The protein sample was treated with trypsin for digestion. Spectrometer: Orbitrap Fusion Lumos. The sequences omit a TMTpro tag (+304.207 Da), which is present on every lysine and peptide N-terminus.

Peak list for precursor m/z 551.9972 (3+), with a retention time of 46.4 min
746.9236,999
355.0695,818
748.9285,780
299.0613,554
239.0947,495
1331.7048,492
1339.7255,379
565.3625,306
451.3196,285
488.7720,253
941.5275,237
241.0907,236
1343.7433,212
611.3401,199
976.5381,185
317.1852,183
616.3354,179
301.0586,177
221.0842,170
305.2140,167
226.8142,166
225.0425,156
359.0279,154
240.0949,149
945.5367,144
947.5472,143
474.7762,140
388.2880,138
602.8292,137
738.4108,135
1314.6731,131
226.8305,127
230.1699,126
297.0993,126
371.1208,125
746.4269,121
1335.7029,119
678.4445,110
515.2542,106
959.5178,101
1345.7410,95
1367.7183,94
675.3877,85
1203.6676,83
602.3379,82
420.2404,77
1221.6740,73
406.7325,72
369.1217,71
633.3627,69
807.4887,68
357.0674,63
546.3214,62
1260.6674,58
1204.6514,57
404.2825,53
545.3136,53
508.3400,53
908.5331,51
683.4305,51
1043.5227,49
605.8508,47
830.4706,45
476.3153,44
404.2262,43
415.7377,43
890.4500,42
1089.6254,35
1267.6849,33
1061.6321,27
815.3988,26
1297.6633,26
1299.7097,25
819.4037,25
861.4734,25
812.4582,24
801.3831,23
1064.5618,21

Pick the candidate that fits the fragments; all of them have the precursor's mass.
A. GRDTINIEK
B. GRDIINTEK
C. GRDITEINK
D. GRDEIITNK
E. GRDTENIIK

Option C.

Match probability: 0.99
Peak assignments: [(305.2140, "intact tag"), (317.1852, "b3(2+)"), (415.7377, "b5-NH3(2+)"), (451.3196, "y1"), (488.7720, "b6(2+)"), (545.3136, "b7(2+)"), (546.3214, "p-NH3(3+)"), (565.3625, "y2"), (602.3379, "b8(2+)"), (616.3354, "b3-NH3"), (633.3627, "b3"), (678.4445, "y3"), (807.4887, "y4"), (830.4706, "b5-NH3"), (908.5331, "y5"), (959.5178, "b6-NH3"), (976.5381, "b6"), (1061.6321, "a7"), (1089.6254, "b7"), (1203.6676, "b8")]